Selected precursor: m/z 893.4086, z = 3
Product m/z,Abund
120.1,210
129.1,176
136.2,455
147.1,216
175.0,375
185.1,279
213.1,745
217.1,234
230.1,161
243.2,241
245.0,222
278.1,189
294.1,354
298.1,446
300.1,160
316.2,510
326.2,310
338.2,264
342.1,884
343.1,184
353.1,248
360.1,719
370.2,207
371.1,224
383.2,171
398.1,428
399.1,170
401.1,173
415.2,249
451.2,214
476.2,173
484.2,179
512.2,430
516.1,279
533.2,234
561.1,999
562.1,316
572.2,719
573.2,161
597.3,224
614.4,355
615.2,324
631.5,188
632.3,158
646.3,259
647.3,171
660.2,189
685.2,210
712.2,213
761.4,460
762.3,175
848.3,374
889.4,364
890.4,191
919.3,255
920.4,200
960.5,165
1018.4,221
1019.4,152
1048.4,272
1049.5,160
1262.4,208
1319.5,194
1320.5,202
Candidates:
* [-17.0265]-QTM[+15.9949]PDIGELPDYGPFEQFYLYR (confident)
Modified residues: cyclisation to pyroglutamate on the N-terminus and oxidation on M3 | Formula: C125H172N26O38S | Mass error: -0.3 ppm | Intensity explained: 43% | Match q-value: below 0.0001
Interpreted peaks: b3-H2O (342.1), b2 (213.1), b5 (572.2), b3 (360.1), y5 (761.4), immonium Y (136.2), y1 (175.0), y13++ (848.3), y6 (889.4), y4 (614.4), a2 (185.1), y2 (338.2), y4-NH3 (597.3), y7 (1018.4), y3 (451.2), immonium F (120.1), b6 (685.2), y10 M+1 (1320.5), y10 (1319.5), y6 M+1 (890.4), y5 M+1 (762.3), b5 M+1 (573.2), y7 M+1 (1019.4)

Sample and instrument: Species of origin: Salmonella phage SPN3US. Recorded for this sample: material: cells; medium: M9CA medium with glucose. Cleavage enzyme: trypsin. Data were collected on Orbitrap Fusion Lumos. Fragment m/z values are accurate only to about 0.5.